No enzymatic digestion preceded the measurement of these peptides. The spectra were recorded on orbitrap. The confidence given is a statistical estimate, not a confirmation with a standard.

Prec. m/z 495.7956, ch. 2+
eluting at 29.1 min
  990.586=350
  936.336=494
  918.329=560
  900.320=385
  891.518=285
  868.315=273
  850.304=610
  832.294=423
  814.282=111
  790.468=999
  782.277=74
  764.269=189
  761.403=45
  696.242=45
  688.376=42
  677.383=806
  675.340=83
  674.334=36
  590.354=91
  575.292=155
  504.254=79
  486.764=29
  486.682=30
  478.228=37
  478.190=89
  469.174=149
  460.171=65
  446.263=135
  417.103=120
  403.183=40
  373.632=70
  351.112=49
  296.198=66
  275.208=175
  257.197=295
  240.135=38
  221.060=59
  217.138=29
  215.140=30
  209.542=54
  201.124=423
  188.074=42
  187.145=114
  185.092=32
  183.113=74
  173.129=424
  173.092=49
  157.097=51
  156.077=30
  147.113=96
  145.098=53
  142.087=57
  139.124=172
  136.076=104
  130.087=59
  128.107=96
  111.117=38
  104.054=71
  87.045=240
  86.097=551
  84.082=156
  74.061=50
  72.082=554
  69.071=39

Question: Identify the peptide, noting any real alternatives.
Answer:
#1 VTISSVEKK: 99%

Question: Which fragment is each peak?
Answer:
imm(V): 72.082
imm(T): 74.061
imm(K-NH3): 84.082
imm(L/I): 86.097
y1-NH3: 130.087
y1: 147.113
a2: 173.129
b2-H2O: 183.113
TI-CO internal: 187.145
b2: 201.124
TI internal: 215.140
y2-H2O: 257.197
y2: 275.208
b3-H2O: 296.198
SSVE internal: 403.183
y8^2: 446.263
y5: 590.354
y6: 677.383
y7: 790.468
y8: 891.518
prec: 990.586

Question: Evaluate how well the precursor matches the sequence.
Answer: Taking 495.7951 as the calculated m/z, the error equals +0.9 ppm.

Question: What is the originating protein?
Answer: Pyrroline-5-carboxylate reductase 2 (PYCR2, Q96C36), residues 99 to 107.

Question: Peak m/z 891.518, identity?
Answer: The ion y8 gives the peak at m/z 891.518; it corresponds to the last 8 residues (TISSVEKK), charge 1+.

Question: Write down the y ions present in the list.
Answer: y1, y2, y5, y6, y7 and y8.